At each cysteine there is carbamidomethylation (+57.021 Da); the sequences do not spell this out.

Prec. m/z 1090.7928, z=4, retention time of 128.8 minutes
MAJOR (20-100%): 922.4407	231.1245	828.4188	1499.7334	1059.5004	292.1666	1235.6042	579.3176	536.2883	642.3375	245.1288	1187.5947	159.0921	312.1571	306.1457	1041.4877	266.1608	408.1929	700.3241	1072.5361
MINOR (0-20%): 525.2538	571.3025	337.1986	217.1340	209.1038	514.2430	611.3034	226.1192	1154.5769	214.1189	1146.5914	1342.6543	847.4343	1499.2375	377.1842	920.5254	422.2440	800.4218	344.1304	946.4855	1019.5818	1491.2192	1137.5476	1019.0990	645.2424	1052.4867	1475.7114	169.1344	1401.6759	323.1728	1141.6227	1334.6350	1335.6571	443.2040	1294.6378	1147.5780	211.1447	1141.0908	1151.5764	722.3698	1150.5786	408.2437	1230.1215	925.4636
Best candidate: KHAAYAWPFYKPVDVEALGLHDYCDIIKHPMDMSTIK
Confidence: 0.90
Modifications: only the fixed ones
Elemental formula: C201H299N49O54S3
Precursor mass error: +2.3 ppm
Explained intensity: 64%
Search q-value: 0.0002
Organism: Homo sapiens
Measured neutral mass: 4359.142 Da
Residues whose order the peaks leave open: K1-H2, A4-Y5, P12-L18, G19-L20, H21-I27, P30-D32, M33-K37
Marked peaks: 159.0921 W immonium, 209.1038 internal HA, 217.1340 internal PF-CO, 245.1288 internal PF, 266.1608 b2, 292.1666 internal YK, 306.1457 internal AAY, 312.1571 internal PVD, 337.1986 b3, 344.1304 internal PMD, 377.1842 internal AAYA, 408.1929 internal PFY, 443.2040 internal HAAY, 536.2883 internal PFYK, 571.3025 b5, 579.3176 y5, 611.3034 internal PVDVEA, 642.3375 b6, 722.3698 b12-NH3++, 800.4218 a7, 828.4188 b7, 922.4407 y8, 925.4636 b8, 1041.4877 y9-H2O, 1052.4867 y17++, 1059.5004 y9, 1072.5361 b9, 1137.5476 y19++, 1187.5947 y10, 1235.6042 b10, 1499.2375 y26++, 1499.7334 y26++ isotope

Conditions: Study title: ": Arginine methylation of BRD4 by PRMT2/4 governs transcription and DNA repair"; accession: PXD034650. Source species: Homo sapiens. Recorded for this sample: strain: HEK293T; material: Myc-BRD4 immunoprecipitate gel band; genotype: overexpression of Myc-BRD4. Proteins were subjected to digestion with trypsin. The fragmentation method was HCD, and the measurements were made on Orbitrap Fusion Lumos.